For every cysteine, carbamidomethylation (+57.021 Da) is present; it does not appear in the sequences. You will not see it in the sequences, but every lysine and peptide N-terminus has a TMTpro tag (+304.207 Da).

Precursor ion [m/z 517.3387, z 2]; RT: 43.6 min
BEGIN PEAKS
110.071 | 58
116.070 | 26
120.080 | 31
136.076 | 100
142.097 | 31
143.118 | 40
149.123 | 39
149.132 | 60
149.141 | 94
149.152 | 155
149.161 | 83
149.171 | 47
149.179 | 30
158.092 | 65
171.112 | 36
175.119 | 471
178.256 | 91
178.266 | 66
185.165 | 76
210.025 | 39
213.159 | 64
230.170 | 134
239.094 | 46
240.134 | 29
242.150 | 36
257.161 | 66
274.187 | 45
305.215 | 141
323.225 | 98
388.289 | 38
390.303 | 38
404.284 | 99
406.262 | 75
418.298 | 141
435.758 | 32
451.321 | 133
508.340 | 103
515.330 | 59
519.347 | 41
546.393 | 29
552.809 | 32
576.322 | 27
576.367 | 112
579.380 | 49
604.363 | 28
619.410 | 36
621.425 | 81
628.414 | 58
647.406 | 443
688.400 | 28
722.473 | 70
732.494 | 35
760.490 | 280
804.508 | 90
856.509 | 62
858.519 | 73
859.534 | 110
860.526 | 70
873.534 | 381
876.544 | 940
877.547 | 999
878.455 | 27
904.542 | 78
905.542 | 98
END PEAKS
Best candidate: TLGAIVR
Probability: 0.99
Mods: only the fixed ones
Chemical formula: C40[13C]7H85N11[15N]2O12
Error: +1.2 ppm
Share of listed intensity explained: 27%
Cleavages seen: 6 of 6
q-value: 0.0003
Protein match: Peroxisomal multifunctional enzyme type 2 (Hsd17b4, P51660)
Residues: 252-258
Protein's organism: Mus musculus
Residues the ladder does not order: none
Peaks accounted for: 158.092 y1-NH3, 175.119 y1, 242.150 internal-LGA, 257.161 y2-NH3, 274.187 y2, 305.215 whole tag, 406.262 b1, 515.330 y5, 519.347 b2, 576.367 b3, 619.410 a4, 628.414 y6, 647.406 b4, 732.494 a5, 760.490 b5

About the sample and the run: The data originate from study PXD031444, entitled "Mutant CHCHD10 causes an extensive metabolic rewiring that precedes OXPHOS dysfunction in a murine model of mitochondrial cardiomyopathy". The biological material was derived from Mus musculus. Sample conditions: material: heart. The peptides result from digestion with trypsin. The peptide ions were fragmented by HCD; the mass spectrometer was Orbitrap Fusion Lumos.